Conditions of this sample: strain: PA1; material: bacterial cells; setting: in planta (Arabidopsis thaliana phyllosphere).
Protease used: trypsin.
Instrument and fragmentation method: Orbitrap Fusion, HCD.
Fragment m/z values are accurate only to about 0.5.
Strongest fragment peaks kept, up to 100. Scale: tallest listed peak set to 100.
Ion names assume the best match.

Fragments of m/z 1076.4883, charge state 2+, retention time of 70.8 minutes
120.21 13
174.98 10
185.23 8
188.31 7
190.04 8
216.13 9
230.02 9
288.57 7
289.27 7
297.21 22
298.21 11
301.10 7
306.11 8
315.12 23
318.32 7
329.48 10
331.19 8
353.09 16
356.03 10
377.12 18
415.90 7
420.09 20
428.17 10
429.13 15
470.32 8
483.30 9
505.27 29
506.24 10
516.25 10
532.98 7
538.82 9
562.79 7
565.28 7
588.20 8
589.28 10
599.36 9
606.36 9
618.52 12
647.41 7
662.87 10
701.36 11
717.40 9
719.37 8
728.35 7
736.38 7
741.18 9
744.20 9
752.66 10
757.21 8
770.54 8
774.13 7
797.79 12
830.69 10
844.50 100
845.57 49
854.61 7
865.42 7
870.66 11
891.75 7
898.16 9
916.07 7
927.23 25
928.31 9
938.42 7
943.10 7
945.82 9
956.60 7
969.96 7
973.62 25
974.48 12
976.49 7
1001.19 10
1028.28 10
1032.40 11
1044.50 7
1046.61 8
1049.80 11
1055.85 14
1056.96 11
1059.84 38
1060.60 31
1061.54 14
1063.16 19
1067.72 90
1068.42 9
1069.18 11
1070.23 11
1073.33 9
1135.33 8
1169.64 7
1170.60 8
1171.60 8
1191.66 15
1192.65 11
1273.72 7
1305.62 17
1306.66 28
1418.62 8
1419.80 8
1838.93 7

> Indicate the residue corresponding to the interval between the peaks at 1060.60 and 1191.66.
Between the peaks lies a gap of 131.06, matching methionine (M), for which the residue mass is 131.04.

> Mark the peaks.
y1 (174.98); y2 (306.11); y3 (377.12); y4 (505.27); y5 (618.52); y7 (844.50); y8 (973.62); y9 (1060.60); y10 (1191.66); y11 (1305.62); y12 (1418.62); y13 2+ (774.13); b2 (216.13); b3 (315.12); b5 (606.36); y2-NH3 (289.27); y8-NH3 (956.60); b3-H2O (297.21); b4-H2O (428.17); b4-NH3 (429.13); b5-H2O (588.20); b5-NH3 (589.28); b6-NH3 (717.40); a2 (188.31); prec-H2O 2+ (1067.72); y4 M+1 (506.24); y7 M+1 (845.57); y8 M+1 (974.48); y9 M+1 (1061.54); y10 M+1 (1192.65); y12 M+1 (1419.80)

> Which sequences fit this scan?
QSVMC[Carbamidomethyl]QLNMSEPEIQAMR - secure

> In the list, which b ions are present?
b2, b3 and b5.